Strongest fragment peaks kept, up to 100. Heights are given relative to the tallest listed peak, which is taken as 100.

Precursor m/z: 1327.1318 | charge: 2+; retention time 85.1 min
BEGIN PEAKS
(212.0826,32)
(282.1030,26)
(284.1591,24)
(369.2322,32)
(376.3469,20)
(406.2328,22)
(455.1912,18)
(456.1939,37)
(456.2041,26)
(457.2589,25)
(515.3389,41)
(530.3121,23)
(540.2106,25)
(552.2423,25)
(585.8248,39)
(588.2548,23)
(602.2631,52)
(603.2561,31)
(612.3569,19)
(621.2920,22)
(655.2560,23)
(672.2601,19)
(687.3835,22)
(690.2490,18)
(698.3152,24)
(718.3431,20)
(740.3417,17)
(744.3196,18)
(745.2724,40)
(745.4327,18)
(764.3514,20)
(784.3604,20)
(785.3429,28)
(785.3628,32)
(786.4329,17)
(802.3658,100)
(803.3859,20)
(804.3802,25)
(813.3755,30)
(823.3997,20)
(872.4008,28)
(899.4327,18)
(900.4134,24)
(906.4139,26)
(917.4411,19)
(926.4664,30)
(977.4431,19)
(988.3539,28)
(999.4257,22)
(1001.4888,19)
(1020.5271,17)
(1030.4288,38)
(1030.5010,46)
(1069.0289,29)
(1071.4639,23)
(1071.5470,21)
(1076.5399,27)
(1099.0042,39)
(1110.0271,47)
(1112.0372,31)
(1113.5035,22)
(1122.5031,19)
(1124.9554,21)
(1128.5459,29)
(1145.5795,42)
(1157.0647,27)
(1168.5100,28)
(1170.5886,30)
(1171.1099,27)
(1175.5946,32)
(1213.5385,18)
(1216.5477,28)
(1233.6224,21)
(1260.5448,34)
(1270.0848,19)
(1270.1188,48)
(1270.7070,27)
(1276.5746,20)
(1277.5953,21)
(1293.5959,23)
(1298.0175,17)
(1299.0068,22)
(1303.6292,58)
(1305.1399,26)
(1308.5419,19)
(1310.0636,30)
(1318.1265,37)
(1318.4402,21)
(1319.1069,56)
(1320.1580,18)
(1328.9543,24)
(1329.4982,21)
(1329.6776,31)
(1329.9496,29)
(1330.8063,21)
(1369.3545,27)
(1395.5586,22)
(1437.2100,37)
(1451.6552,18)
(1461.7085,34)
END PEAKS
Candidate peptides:
#1 NPENFSINLYTGASTGDELDGVLAR (highly likely, 90%)
PTMs: none; Calculated monoisotopic mass: 2652.2667 Da; Mass error: -6.7 ppm; Explained intensity: 25%; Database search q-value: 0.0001; Order not fixed by the main ion series: P2-E3, S6-I7, N8-Y10, A13-S14, T15-D20, G21-R25
Annotation:
- 455.1912: b4
- 515.3389: y5
- 602.2631: b5
- 612.3569: y6-H2O
- 672.2601: b6-NH3
- 784.3604: b7-H2O
- 785.3429: b7-NH3
- 802.3658: b7
- 804.3802: y16-NH3++
- 917.4411: y18-H2O++
- 926.4664: y18++
- 1128.5459: y11-NH3
- 1145.5795: y11
- 1157.0647: y22++
- 1270.1188: y24++
- 1276.5746: b11-NH3
- 1293.5959: b11
- 1303.6292: y13
- 1318.1265: prec-H2O++
- 1461.7085: y15

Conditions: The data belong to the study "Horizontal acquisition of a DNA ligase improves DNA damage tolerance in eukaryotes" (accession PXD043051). Derived from Adineta vaga. Recorded for this sample: material: whole animal soluble protein extract. Proteins were proteolysed with trypsin. Instrument | timsTOF Pro.